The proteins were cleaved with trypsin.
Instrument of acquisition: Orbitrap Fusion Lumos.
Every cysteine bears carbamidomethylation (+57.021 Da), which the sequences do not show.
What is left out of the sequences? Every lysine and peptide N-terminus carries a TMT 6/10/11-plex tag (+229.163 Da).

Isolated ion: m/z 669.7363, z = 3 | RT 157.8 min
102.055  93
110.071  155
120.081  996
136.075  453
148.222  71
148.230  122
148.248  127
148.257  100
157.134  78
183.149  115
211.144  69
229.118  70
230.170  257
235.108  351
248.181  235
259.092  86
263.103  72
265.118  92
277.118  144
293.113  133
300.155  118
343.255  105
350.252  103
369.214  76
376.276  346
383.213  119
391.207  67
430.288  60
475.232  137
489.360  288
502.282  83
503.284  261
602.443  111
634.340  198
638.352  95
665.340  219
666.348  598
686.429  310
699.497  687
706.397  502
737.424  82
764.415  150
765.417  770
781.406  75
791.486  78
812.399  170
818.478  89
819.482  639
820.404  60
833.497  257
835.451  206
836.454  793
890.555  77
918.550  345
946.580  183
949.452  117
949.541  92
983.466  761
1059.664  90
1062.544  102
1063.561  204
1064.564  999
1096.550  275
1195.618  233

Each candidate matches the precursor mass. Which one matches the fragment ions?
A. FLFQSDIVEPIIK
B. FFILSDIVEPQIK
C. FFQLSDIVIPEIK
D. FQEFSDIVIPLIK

(D)

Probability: 99%
Fragment annotation:
ion	m/z
Imm-E	102.055
Imm-F	120.081
cleaved tag	230.170
y4++	350.252
y1	376.276
y2	489.360
y3	602.443
b3	634.340
y4	699.497
b4	781.406
b6	983.466
b7	1096.550
b8	1195.618